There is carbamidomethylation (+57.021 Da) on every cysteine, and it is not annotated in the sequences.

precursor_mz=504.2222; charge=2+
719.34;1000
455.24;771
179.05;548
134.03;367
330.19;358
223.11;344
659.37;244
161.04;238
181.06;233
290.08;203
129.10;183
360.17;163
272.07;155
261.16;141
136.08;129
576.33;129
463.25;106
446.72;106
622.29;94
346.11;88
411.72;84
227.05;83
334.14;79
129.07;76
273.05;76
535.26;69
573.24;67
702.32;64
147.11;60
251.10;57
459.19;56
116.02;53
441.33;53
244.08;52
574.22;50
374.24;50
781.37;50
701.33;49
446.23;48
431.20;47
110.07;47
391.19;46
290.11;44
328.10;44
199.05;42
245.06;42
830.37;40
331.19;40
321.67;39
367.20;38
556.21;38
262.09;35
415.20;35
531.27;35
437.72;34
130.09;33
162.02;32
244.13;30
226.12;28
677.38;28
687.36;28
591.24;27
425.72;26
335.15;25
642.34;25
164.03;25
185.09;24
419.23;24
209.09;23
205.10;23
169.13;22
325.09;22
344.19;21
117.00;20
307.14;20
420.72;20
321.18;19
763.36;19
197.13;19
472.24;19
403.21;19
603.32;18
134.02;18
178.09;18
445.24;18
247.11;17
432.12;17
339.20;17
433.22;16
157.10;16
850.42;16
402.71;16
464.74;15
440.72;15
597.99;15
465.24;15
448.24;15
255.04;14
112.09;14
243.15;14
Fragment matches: {"p-H3PO4^2": 455.24, "y5-H3PO4^2": 330.19, "a2": 223.11, "y5-H3PO4": 659.37, "y1-H2O": 129.10, "Y immonium": 136.08, "y4": 576.33, "y3": 463.25, "y6-H3PO4^2": 411.72, "b3-H3PO4": 334.14, "y1": 147.11, "b2": 251.10, "y2-NH3": 290.11, "y1-NH3": 130.09, "b3-H3PO4 M+1": 335.15, "y2": 307.14, "b6-H3PO4": 763.36, "b5-H3PO4": 603.32, "y3-H2O": 445.24, "b3": 432.12, "R-NH3 immonium": 112.09}
Best candidate: SYT(ph)IRCK (very likely, 95%)
Monoisotopic mass: 1006.4307 Da
Error: -0.9 ppm
From protein: Sperm protamine P1 (Prm1, P02319)
Residues: 43-49
Order not fixed by the main ion series: S1-Y2

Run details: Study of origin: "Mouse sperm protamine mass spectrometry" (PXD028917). Biological source: Mus musculus. The sample: material: sperm; extract: acid-extracted protein, gel band of protamine 1 and 2. The proteins were cleaved with Lys-C. The data come from Q Exactive.